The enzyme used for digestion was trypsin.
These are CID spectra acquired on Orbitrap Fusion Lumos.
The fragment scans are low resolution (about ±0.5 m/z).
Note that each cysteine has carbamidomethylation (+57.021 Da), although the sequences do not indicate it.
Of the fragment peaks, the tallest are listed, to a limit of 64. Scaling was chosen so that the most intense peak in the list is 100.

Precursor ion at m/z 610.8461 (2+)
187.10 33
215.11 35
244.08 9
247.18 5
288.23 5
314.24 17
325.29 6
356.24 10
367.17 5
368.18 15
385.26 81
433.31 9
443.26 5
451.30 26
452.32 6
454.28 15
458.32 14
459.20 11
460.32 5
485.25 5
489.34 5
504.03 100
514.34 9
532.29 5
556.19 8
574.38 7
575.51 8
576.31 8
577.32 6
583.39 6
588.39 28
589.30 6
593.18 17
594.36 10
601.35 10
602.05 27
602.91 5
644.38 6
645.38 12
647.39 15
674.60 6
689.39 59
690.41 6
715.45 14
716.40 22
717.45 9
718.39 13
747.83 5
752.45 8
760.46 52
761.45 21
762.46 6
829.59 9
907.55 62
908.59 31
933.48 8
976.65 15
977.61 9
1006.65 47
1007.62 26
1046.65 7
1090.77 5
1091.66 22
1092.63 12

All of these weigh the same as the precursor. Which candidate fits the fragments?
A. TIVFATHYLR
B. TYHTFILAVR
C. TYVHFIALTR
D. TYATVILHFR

Final answer: A, TIVFATHYLR. Matched ions (b and y): 15 for A, 4 for B, 3 for C and 4 for D.

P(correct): 99%
Fragment ions: 187.10 (a2), 215.11 (b2), 288.23 (y2), 314.24 (b3), 433.31 (a4 or y3-H2O), 443.26 (b4-H2O), 451.30 (y3), 452.32 (y3 isotope), 454.28 (y7++), 504.03 (y8++), 514.34 (b5-H2O), 532.29 (b5), 588.39 (y4), 589.30 (y4 isotope), 602.05 (precursor-H2O++), 689.39 (y5), 690.41 (y5 isotope), 752.45 (b7-H2O), 760.46 (y6), 761.45 (y6 isotope), 907.55 (y7), 908.59 (y7 isotope), 933.48 (b8), 1006.65 (y8), 1007.62 (y8 isotope), 1046.65 (b9)